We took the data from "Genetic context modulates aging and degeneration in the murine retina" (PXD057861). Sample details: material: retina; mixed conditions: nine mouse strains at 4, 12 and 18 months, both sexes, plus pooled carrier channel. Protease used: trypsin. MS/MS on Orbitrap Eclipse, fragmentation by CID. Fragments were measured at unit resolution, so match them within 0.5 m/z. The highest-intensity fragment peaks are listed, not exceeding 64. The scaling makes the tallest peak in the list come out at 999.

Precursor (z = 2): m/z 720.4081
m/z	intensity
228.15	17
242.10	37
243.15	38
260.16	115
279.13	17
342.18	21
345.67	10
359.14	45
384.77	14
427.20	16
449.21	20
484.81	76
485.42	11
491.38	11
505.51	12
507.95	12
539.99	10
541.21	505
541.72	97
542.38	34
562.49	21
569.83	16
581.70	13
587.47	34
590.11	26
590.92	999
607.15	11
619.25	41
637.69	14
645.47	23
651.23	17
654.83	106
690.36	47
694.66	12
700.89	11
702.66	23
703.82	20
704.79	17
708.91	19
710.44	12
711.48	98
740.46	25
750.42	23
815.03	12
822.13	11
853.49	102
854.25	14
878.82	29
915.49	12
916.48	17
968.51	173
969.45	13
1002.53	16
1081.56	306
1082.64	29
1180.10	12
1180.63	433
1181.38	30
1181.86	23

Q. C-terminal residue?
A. That is leucine or isoleucine (L/I).

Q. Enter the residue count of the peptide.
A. 10 residues in total.

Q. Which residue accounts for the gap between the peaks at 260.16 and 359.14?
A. With a residue mass of 99.07, valine (V) matches the gap of 98.98.

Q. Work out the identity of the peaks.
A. 1180.63 (b8) | 1081.56 (b7) | 968.51 (b6) | 260.16 (y2) | 853.49 (b5) | 711.48 (parent-H2O^2) | 690.36 (b4) | 359.14 (y3) | 619.25 (b3) | 243.15 (y2-NH3) | 242.10 (y2-H2O) | 587.47 (y5) | 1082.64 (b7 13C) | 750.42 (y6) | 342.18 (y3-NH3) | 969.45 (b6 13C)

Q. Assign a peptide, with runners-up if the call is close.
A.
1. (+304.21)-SNLAYDIVQL 99%

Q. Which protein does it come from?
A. Heat shock 70 kDa protein 4 (Hspa4, Q61316), residues 85 to 94.

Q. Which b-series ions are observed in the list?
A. b3, b4, b5, b6, b7 and b8.

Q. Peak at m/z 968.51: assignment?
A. Peak m/z 968.51 -> b6: the first 6 residues (SNLAYD), charge 1+.

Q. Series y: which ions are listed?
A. y2, y3, y5 and y6.